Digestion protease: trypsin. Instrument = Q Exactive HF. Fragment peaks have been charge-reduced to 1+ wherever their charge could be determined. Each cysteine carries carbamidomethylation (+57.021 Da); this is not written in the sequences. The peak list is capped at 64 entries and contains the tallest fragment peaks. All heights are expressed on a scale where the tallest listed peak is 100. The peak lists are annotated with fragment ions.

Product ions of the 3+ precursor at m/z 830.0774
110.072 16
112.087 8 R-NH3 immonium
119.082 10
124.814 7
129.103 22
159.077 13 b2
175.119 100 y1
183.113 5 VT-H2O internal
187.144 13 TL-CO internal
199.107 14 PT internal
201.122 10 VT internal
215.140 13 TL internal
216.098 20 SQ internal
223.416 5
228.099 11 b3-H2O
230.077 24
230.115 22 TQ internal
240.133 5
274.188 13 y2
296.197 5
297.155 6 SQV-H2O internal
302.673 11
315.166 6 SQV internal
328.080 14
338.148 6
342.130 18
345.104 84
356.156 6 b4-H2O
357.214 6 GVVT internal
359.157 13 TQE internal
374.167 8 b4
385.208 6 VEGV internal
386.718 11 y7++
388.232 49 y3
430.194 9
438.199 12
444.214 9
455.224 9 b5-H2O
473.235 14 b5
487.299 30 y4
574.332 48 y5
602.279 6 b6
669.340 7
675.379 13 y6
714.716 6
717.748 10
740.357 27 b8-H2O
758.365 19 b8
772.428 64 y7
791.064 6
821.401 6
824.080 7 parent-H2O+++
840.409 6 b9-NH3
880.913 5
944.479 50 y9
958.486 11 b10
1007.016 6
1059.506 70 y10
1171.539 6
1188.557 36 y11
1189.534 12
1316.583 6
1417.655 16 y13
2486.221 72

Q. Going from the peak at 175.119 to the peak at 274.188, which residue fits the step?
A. For a gap of 99.069, the match is valine (V), with residue mass 99.068.

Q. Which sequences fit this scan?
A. GTSQVEGVVTLTQEDDGPTSVNVR
Reliability: confident

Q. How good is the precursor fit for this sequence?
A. That is an error of +0.6 ppm, since the calculated m/z is 830.0769.

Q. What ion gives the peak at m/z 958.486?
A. At m/z 958.486: b10, corresponding to the first 10 residues (GTSQVEGVVT), charge 1+.